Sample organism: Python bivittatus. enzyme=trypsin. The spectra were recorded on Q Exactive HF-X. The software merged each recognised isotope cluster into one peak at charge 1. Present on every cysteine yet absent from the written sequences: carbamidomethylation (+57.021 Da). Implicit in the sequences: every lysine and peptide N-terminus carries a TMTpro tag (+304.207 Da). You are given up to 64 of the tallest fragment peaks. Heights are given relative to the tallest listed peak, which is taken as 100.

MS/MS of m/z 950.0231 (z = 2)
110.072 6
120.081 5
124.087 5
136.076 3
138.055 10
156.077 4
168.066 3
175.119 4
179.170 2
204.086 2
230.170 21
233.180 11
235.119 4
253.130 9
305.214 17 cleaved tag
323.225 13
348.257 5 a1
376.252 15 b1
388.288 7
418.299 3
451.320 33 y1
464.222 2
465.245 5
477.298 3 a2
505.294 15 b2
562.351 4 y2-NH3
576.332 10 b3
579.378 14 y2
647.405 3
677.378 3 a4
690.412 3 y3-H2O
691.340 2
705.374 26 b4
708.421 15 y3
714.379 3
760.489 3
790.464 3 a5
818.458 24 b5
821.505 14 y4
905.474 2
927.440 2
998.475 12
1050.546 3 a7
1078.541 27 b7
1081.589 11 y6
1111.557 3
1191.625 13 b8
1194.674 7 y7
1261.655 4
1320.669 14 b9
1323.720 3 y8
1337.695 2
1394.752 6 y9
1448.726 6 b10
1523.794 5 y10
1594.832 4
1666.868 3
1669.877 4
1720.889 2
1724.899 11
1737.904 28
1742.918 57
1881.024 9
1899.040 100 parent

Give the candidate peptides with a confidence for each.
AEAELMELEQK
Assignment confidence: almost certain
Not ruled out: none close